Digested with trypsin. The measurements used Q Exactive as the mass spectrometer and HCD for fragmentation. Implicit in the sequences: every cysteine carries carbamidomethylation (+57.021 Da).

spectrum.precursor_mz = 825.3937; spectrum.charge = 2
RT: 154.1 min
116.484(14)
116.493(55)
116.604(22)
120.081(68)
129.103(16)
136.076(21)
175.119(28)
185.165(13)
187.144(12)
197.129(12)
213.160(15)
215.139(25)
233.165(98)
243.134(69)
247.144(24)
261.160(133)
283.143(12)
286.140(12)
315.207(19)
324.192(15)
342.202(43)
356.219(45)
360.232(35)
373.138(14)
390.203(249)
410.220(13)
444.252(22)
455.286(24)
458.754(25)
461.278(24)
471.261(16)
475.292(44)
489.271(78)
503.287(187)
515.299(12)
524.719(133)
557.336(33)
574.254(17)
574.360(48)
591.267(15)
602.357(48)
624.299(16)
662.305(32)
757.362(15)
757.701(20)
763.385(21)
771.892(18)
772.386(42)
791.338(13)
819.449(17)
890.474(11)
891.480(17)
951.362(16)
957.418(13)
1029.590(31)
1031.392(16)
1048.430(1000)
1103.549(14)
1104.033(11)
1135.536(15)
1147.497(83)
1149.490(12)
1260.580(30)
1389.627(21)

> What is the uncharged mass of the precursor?
1648.773 Da, found by subtracting 1.00728 from the m/z and multiplying the difference by 2.

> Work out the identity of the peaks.
F immonium 120.08; y1 175.12; internal LV-CO 185.17; internal VP 197.13; internal LV 213.16; internal LE-CO 215.14; a2 233.17; internal LE 243.13; b2 261.16; internal ELV-H2O 324.19; internal ELV 342.20; internal LEL 356.22; b3 390.20; internal LELV 455.29; a4 475.29; b4 503.29; y9 2+ 524.72; y10 2+ 574.25; a5 574.36; y5 591.27; b5 602.36; y6 662.31; y9 1048.43; y10 1147.50; y11 1260.58; y12 1389.63

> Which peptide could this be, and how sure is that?
- FLELVPCEACAGQR - 0.99

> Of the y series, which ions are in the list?
y1, y5, y6, y9, y10, y11 and y12.

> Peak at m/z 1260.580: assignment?
What appears at m/z 1260.580 is y11, namely the last 11 residues (LVPCEACAGQR), charge 1+.